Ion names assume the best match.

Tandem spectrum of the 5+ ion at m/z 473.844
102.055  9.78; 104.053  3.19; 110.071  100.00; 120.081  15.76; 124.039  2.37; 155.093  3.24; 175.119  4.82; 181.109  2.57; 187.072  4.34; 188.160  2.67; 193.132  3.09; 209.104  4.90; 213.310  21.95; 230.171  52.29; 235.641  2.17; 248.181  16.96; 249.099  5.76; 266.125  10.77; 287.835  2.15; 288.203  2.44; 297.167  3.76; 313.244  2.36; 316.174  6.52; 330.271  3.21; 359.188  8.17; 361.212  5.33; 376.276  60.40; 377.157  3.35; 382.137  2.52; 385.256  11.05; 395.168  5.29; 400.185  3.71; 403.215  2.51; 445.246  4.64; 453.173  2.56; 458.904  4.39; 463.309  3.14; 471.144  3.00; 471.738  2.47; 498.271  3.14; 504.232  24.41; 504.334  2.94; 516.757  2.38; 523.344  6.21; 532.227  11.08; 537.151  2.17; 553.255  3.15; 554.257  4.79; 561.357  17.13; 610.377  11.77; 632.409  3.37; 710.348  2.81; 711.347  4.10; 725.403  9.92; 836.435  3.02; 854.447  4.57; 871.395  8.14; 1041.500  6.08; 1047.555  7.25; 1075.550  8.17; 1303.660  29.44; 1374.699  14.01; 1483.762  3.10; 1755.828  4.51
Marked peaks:
376.276 → y1
523.344 → y2
610.377 → y3
725.403 → y4
854.447 → y5
710.348 → y10 2+
266.125 → b2
395.168 → b3
532.227 → b4
445.246 → b5 2+
297.167 → b5 3+
316.174 → b6 3+
1075.550 → b7
359.188 → b7 3+
1303.660 → b9
1374.699 → b10
458.904 → b10 3+
1755.828 → b13
836.435 → y5-H2O
249.099 → b2-NH3
377.157 → b3-H2O
504.232 → a4
1047.555 → a7
181.109 → int(AH-CO)
187.072 → int(GE)
209.104 → int(AH)
382.137 → int(HED)
453.173 → int(DAHE)
102.055 → imm(E)
110.071 → imm(H)
120.081 → imm(F)
230.171 → cleaved tag
Proposed peptide: HQEHK(tmt)GEIDAHEDSFK(tmt)
Certainty: 99%
Mods: a TMT 6/10/11-plex tag on K5 and a TMT 6/10/11-plex tag on K16 | Share of listed intensity explained: 73% | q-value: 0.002 | Protein match: Spectrin alpha chain, non-erythrocytic 1 (SPTAN1, Q13813) | Position in protein: 403-418 | Organism: Homo sapiens | Residues whose order the peaks leave open: H1-Q2, I8-D9

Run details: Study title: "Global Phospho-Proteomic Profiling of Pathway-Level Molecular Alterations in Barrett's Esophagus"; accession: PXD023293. Source species: Homo sapiens. Recorded for this sample: material: esophageal biopsy; multiplexed: Barrett's esophagus, paired adjacent normal and non-Barrett's control biopsies. The protein sample was treated with trypsin for digestion. Run on Q Exactive HF-X. Note that fragments of known charge are reported as if singly charged.